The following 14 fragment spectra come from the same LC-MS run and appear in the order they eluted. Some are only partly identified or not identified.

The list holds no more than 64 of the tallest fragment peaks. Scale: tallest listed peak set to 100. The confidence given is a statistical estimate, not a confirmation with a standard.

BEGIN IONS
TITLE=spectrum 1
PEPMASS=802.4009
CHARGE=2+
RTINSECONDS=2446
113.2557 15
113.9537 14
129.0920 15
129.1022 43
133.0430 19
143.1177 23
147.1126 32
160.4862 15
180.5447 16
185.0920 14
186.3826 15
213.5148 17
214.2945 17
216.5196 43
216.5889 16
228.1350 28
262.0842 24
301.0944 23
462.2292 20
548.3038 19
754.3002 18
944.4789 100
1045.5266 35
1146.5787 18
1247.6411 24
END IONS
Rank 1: AGVETTTPSK(ac)QSNNK (leaning)
Assigned peaks: [(129.1022, "y1-H2O"), (143.1177, "immonium K(ac)"), (147.1126, "y1"), (185.0920, "internal PS"), (228.1350, "b3"), (462.2292, "y4"), (944.4789, "y8"), (1045.5266, "y9"), (1146.5787, "y10"), (1247.6411, "y11")]

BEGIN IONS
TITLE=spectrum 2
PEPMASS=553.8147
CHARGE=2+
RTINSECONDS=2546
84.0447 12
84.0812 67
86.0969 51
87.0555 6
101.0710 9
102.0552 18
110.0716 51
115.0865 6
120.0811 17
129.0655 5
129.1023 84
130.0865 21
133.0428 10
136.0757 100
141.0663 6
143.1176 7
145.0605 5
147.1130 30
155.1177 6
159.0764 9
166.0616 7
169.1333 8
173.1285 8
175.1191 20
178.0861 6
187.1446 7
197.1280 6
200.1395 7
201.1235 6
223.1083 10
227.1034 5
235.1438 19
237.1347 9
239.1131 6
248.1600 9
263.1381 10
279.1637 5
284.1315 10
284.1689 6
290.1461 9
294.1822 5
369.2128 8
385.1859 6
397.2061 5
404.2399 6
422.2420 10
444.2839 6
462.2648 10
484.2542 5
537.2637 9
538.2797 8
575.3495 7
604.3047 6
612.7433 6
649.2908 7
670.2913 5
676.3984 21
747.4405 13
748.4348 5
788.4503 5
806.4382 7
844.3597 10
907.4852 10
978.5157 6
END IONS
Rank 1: KATAVVDGAFK (fairly confident)
Elemental formula: C50H83N13O15
Monoisotopic mass: 1105.6132 Da
Share of listed intensity explained: 31%
Protein: Peroxiredoxin-2 (PRDX2, P32119)
Protein's organism: Homo sapiens
Assigned peaks: [(84.0812, "immonium K-NH3"), (120.0811, "immonium F"), (129.1023, "y1-H2O"), (130.0865, "y1-NH3"), (147.1130, "y1"), (200.1395, "b2"), (294.1822, "y2"), (422.2420, "y4"), (537.2637, "y5"), (806.4382, "y8"), (907.4852, "y9"), (978.5157, "y10")]

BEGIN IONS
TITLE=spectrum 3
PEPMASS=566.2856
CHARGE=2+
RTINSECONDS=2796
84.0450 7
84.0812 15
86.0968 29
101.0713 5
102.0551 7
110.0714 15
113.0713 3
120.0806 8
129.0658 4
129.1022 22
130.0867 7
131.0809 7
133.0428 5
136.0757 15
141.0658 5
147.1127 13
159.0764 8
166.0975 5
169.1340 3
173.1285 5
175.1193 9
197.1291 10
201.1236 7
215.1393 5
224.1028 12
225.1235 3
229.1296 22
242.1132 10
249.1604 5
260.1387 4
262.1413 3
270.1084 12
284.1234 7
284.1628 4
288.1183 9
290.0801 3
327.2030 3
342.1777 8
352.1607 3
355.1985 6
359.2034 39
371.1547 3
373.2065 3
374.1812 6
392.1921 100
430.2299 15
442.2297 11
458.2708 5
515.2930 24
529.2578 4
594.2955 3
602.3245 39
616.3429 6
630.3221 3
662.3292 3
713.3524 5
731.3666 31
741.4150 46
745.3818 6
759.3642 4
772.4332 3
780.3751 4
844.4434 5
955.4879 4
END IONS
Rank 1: AST(fo)LESGVPSR (fairly confident)
Elemental formula: C46H78N14O19
Monoisotopic mass: 1130.5568 Da
Share of listed intensity explained: 36%
Assigned peaks: [(84.0450, "immonium E-H2O"), (86.0968, "immonium L/I"), (102.0551, "immonium E"), (131.0809, "a2"), (141.0658, "b2-H2O"), (159.0764, "b2"), (175.1193, "y1"), (270.1084, "b3-H2O"), (288.1183, "b3"), (342.1777, "y3-NH3"), (359.2034, "y3"), (458.2708, "y4"), (515.2930, "y5"), (602.3245, "y6"), (713.3524, "y7-H2O"), (731.3666, "y7"), (844.4434, "y8"), (955.4879, "y9-H2O")]

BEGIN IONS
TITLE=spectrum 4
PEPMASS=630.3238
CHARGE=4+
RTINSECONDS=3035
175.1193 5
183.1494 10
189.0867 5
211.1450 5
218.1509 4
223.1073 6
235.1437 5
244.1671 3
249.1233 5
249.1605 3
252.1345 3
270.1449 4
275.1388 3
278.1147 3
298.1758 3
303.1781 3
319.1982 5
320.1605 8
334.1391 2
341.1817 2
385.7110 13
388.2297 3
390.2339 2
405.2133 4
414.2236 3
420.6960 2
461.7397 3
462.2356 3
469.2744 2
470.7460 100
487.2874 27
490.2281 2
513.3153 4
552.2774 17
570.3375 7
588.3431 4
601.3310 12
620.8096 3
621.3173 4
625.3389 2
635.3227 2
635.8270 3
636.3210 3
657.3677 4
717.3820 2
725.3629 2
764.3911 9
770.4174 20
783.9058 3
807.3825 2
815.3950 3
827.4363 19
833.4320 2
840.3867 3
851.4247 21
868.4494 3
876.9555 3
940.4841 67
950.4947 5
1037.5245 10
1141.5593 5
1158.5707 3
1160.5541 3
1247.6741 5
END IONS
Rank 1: TSETKHDTSLK(carb)PISVSYNPATAK (tentative); TSETK(carb)HDTSLKPISVSYNPATAK (doubtful); (carb)-TSETKHDTSLKPISVSYNPATAK (doubtful)
Protein: Carbonic anhydrase 1 (CA1, P00915)
Protein's organism: Homo sapiens
Assigned peaks under the best match: [(189.0867, "b2"), (218.1509, "y2"), (235.1437, "y5-H2O²⁺"), (252.1345, "internal PAT-H2O"), (270.1449, "internal PAT"), (298.1758, "internal PIS"), (319.1982, "y3"), (341.1817, "internal PATA"), (390.2339, "y4"), (469.2744, "y5-H2O"), (487.2874, "y5"), (601.3310, "y6"), (636.3210, "b11²⁺"), (764.3911, "y7"), (851.4247, "y8"), (950.4947, "y9"), (1037.5245, "y10"), (1247.6741, "y12")]

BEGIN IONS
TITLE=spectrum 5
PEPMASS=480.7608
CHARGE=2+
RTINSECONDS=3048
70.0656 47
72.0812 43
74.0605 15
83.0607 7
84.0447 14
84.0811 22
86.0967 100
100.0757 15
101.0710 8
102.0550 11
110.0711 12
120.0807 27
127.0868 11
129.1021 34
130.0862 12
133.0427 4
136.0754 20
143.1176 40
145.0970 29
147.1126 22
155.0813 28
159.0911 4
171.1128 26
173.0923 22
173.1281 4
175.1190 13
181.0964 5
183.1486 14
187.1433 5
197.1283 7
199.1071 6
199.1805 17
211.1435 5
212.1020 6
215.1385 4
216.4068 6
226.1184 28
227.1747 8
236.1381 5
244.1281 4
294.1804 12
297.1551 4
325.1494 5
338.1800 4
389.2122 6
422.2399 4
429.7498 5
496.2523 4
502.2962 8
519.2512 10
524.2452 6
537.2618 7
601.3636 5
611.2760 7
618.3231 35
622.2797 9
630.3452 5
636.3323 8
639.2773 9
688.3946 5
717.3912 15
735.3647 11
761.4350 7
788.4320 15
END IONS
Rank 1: unidentified

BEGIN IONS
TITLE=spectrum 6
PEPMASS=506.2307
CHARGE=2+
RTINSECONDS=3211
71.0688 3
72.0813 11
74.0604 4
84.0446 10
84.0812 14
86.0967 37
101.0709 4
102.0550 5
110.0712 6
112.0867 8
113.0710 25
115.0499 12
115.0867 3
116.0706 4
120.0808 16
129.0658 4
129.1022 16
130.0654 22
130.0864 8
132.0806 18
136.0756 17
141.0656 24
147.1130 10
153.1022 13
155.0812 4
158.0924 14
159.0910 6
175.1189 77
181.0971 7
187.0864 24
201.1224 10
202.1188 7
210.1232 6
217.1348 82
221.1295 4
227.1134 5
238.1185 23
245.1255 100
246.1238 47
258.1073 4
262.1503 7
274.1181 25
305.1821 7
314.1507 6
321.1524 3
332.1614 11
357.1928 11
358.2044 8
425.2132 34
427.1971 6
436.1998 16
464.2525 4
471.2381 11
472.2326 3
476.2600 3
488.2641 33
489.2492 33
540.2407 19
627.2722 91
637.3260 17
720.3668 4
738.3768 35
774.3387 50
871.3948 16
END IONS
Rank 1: (+26)-GGPFSDSYR (fairly confident)
Monoisotopic mass: 1010.4458 Da
Share of listed intensity explained: 40%
Protein: Carbonic anhydrase 1 (CA1, P00915)
Protein's organism: Homo sapiens
Assigned peaks: [(84.0446, "b1"), (112.0867, "immonium R-NH3"), (113.0710, "a2"), (120.0808, "immonium F"), (136.0756, "immonium Y"), (141.0656, "b2"), (158.0924, "y1-NH3"), (175.1189, "y1"), (210.1232, "a3"), (238.1185, "b3"), (314.1507, "internal PFS-H2O"), (321.1524, "y2-NH3"), (332.1614, "internal PFS"), (425.2132, "y3"), (427.1971, "y7-H2O²⁺"), (436.1998, "y7²⁺"), (540.2407, "y4"), (627.2722, "y5"), (774.3387, "y6"), (871.3948, "y7")]

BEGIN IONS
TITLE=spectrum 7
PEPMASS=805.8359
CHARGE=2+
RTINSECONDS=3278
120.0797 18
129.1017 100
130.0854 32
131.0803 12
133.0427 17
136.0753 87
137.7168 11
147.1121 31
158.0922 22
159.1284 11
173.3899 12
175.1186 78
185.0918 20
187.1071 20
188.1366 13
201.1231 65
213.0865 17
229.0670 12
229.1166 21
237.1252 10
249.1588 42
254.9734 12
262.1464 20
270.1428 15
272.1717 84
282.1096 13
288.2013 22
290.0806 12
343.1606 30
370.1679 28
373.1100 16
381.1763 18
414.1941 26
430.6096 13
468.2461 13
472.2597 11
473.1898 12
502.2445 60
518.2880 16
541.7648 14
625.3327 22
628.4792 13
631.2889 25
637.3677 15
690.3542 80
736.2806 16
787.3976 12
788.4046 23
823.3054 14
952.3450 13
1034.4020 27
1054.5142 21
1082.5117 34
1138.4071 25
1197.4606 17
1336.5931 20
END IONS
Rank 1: DINAYNC(cam)EEPT(fo)EK (fairly confident)
Elemental formula: C66H99N17O28S
Monoisotopic mass: 1609.6566 Da
Share of listed intensity explained: 37%
Protein: Peroxiredoxin-6 (PRDX6, P30041)
Protein's organism: Homo sapiens
Assigned peaks: [(129.1017, "y1-H2O"), (130.0854, "y1-NH3"), (133.0427, "immonium C(cam)"), (136.0753, "immonium Y"), (147.1121, "y1"), (201.1231, "a2"), (229.1166, "b2"), (343.1606, "b3"), (414.1941, "b4"), (502.2445, "y4"), (631.2889, "y5"), (1034.4020, "y8"), (1197.4606, "y9")]

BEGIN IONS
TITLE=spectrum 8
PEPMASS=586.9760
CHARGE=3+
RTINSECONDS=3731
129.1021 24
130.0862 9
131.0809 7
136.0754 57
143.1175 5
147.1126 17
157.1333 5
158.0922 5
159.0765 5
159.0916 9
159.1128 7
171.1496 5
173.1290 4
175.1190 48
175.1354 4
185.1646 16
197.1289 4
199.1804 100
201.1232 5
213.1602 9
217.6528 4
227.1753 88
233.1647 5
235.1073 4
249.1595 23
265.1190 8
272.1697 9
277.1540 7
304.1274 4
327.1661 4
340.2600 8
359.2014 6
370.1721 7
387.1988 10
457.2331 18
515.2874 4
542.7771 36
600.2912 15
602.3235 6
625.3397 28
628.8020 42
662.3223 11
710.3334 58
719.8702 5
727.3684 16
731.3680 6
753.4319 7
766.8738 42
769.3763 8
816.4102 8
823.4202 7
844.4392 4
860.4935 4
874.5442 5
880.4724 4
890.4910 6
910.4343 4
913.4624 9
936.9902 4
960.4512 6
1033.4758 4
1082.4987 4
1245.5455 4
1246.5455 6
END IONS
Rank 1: LLIYGN(deam)SNRPSGVPDR (confident)
Elemental formula: C76H123N23O25
Monoisotopic mass: 1757.9060 Da
Share of listed intensity explained: 63%
Protein: Immunoglobulin lambda variable 1-40 (IGLV1-40, P01703)
Protein's organism: Homo sapiens
Assigned peaks: [(136.0754, "immonium Y"), (158.0922, "y1-NH3"), (175.1190, "y1"), (197.1289, "internal VP"), (199.1804, "a2"), (227.1753, "b2"), (249.1595, "internal IY-CO"), (277.1540, "internal IY"), (340.2600, "b3"), (370.1721, "y3-NH3"), (387.1988, "y3"), (542.7771, "y10²⁺"), (600.2912, "y11²⁺"), (628.8020, "y12²⁺"), (710.3334, "y13²⁺"), (727.3684, "y7"), (766.8738, "y14²⁺"), (823.4202, "y15²⁺")]

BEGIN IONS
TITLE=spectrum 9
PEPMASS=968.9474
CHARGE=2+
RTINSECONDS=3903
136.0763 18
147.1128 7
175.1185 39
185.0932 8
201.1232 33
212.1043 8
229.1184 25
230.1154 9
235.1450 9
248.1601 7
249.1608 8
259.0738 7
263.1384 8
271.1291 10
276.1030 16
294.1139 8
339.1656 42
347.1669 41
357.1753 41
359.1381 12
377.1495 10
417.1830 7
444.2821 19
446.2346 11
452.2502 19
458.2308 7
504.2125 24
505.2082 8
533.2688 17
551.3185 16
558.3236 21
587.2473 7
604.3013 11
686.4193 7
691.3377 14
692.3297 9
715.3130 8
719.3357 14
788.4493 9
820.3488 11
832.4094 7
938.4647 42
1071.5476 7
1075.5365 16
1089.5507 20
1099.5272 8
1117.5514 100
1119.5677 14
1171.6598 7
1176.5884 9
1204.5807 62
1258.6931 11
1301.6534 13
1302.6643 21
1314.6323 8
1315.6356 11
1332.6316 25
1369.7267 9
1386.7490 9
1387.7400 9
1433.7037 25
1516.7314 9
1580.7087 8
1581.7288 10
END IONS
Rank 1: DIQM(ox)TQSPSTLS(fo)ASVGDR (leaning); DIQM(ox)TQSPS(fo)TLSASVGDR (doubtful); DIQM(ox)TQSPST(fo)LSASVGDR (doubtful)
Assigned peaks under the best match: [(175.1185, "y1"), (185.0932, "internal SP"), (201.1232, "a2"), (212.1043, "internal TQ-H2O"), (229.1184, "b2"), (230.1154, "internal TQ"), (276.1030, "internal QM(ox)"), (339.1656, "b3-H2O"), (347.1669, "y3"), (357.1753, "b3"), (359.1381, "internal QM(ox)T-H2O"), (377.1495, "internal QM(ox)T"), (446.2346, "y4"), (458.2308, "y9-H2O²⁺"), (504.2125, "b4"), (505.2082, "internal QM(ox)TQ"), (533.2688, "y5"), (587.2473, "b5-H2O"), (604.3013, "y6"), (715.3130, "b6-H2O"), (719.3357, "y7"), (820.3488, "b7"), (832.4094, "y8"), (1099.5272, "y11-H2O"), (1117.5514, "y11"), (1204.5807, "y12"), (1314.6323, "y13-H2O"), (1315.6356, "y13-NH3"), (1332.6316, "y13"), (1433.7037, "y14"), (1580.7087, "y15")]

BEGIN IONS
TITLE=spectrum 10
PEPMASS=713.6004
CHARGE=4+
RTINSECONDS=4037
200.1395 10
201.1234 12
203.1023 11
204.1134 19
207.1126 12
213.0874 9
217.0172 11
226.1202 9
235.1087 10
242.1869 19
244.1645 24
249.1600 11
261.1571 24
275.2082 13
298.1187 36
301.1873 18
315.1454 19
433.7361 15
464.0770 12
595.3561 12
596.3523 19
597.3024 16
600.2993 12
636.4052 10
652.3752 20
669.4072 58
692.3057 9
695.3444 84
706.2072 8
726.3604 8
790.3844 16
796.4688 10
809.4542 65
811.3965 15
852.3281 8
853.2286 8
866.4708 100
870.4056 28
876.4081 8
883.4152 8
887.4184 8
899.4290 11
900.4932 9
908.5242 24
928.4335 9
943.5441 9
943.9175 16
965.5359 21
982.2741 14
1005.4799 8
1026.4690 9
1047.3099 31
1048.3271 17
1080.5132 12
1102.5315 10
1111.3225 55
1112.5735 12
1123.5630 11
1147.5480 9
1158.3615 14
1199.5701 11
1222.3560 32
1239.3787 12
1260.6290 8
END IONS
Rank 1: LVRPE(cam)VDVM(ox)C(cam)TAFHDNEETFLKK (doubtful); LVRPEVD(cam)VM(ox)C(cam)TAFHDNEETFLKK (doubtful); (cam)-LVRPEVDVM(ox)C(cam)TAFHDNEETFLKK (doubtful)
Assigned peaks under the best match: [(275.2082, "y2"), (433.7361, "b7²⁺"), (636.4052, "y5"), (652.3752, "b5"), (695.3444, "y11-H2O²⁺"), (790.3844, "y13²⁺"), (866.4708, "b7"), (870.4056, "y14²⁺"), (943.9175, "y15²⁺"), (965.5359, "b8"), (1112.5735, "b9"), (1123.5630, "y9"), (1260.6290, "y10")]

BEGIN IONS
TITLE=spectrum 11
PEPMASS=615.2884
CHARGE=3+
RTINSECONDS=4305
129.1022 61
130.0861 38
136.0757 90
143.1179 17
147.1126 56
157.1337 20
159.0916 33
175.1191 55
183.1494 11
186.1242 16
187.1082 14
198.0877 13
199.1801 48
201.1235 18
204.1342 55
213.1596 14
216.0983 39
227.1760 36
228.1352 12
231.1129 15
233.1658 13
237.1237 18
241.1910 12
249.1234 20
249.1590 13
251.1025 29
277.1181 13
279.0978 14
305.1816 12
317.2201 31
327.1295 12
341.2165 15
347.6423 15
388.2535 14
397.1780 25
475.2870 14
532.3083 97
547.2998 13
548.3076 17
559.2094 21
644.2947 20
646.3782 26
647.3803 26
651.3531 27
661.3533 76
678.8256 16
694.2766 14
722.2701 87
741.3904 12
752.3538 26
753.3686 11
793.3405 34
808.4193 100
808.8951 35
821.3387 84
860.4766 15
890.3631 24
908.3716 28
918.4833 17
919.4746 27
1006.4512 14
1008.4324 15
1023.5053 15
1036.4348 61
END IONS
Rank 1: DS(fo)GRDYVSQFEGSALGK (tentative); (fo)-DSGRDYVSQFEGSALGK (doubtful)
Protein: Apolipoprotein A-I (APOA1, P02647)
Protein's organism: Homo sapiens
Assigned peaks under the best match: [(129.1022, "y1-H2O"), (130.0861, "y1-NH3"), (136.0757, "immonium Y"), (147.1126, "y1"), (186.1242, "y2-H2O"), (187.1082, "y2-NH3"), (198.0877, "internal SQ-H2O"), (204.1342, "y2"), (216.0983, "internal SQ"), (249.1234, "internal FE-CO"), (251.1025, "internal DY-CO"), (277.1181, "internal FE"), (279.0978, "internal DY"), (317.2201, "y3"), (388.2535, "y4"), (475.2870, "y5"), (532.3083, "y6"), (559.2094, "b5"), (661.3533, "y7"), (694.2766, "a6"), (722.2701, "b6"), (808.4193, "y8"), (821.3387, "b7"), (890.3631, "b8-H2O"), (908.3716, "b8"), (1008.4324, "a9"), (1023.5053, "y10"), (1036.4348, "b9")]

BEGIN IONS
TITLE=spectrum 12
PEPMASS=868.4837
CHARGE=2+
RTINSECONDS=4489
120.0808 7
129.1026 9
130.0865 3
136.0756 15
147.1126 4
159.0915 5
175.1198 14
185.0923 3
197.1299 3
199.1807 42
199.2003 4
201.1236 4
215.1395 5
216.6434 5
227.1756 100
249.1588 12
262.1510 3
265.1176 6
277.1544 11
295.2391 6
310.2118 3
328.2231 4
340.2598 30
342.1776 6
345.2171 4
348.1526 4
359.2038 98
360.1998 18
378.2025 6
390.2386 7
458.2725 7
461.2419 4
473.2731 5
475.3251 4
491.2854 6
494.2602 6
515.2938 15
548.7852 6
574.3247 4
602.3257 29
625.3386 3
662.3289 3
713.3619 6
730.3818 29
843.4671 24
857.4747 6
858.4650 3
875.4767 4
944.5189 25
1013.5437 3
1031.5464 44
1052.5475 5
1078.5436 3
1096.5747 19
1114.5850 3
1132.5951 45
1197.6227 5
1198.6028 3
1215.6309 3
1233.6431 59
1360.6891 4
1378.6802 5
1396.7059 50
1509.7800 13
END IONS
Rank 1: none found

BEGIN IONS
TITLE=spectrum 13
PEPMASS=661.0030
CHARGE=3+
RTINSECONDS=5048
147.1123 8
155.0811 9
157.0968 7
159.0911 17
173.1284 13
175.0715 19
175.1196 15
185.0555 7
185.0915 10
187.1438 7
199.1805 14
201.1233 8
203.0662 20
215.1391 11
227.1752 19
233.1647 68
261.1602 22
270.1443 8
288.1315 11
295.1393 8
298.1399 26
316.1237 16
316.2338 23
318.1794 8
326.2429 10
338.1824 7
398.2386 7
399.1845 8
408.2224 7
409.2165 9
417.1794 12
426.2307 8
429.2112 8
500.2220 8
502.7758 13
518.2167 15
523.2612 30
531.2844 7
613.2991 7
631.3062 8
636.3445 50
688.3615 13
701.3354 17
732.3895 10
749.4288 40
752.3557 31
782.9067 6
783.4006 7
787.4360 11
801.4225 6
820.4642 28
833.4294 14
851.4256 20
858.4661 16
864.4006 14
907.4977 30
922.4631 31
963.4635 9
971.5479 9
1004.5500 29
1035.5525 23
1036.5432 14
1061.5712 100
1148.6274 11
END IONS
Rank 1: DSITTWEILAVSMSDK(cam)K (doubtful); DSITTWEILAVSM(cam)SDKK (doubtful); DSITTWEILAVSMSD(cam)KK (doubtful)
Assigned peaks under the best match: [(147.1123, "y1"), (159.0911, "immonium W"), (175.0715, "a2"), (185.0555, "b2-H2O"), (203.0662, "b2"), (298.1399, "b3-H2O"), (399.1845, "b4-H2O"), (417.1794, "internal TWE"), (429.2112, "internal WEI"), (732.3895, "y12²⁺"), (752.3557, "y6"), (782.9067, "y13²⁺"), (833.4294, "y14²⁺"), (851.4256, "y7"), (922.4631, "y8"), (1035.5525, "y9"), (1148.6274, "y10")]

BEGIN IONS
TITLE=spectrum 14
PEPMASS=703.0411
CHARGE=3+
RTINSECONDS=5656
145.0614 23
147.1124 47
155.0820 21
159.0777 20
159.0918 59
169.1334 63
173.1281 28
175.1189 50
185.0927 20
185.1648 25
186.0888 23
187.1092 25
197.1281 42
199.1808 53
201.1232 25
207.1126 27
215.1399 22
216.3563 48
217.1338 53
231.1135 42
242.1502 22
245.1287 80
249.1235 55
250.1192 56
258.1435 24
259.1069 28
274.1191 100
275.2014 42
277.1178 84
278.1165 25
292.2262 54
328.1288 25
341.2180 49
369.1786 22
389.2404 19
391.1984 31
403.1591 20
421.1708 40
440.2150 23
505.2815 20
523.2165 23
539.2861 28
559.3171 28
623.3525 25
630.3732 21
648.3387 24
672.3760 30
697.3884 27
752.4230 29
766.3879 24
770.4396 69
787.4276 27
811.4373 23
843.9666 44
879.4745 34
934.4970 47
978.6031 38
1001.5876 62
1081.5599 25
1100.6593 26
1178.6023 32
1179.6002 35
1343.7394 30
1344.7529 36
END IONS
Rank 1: GSFEFPVGDAVSK(cam)VLQIEK (leaning)
Assigned peaks: [(145.0614, "b2"), (147.1124, "y1"), (258.1435, "y2-H2O"), (274.1191, "b3-H2O"), (341.2180, "internal VLQ"), (389.2404, "y3"), (403.1591, "b4-H2O"), (421.1708, "b4"), (630.3732, "y5"), (672.3760, "y12²⁺"), (770.4396, "y14²⁺"), (843.9666, "y15²⁺"), (1001.5876, "y8"), (1100.6593, "y9"), (1343.7394, "y12"), (1344.7529, "y12 isotope")]

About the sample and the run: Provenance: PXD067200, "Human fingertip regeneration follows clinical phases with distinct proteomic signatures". The specimen is from Homo sapiens. Wound fluid proteins separated by gel; gel regions excised, reduced, alkylated, in-gel trypsin digested; retention time peptide standards spiked; nano-LC with trap column, 90 min gradient; Q Exactive HF data-dependent acquisition, label-free. The sample: material: wound fluid; clinical group: fingertip amputation wound; treatment: silicone finger cap. The peptides result from digestion with trypsin. Run on Q Exactive HF.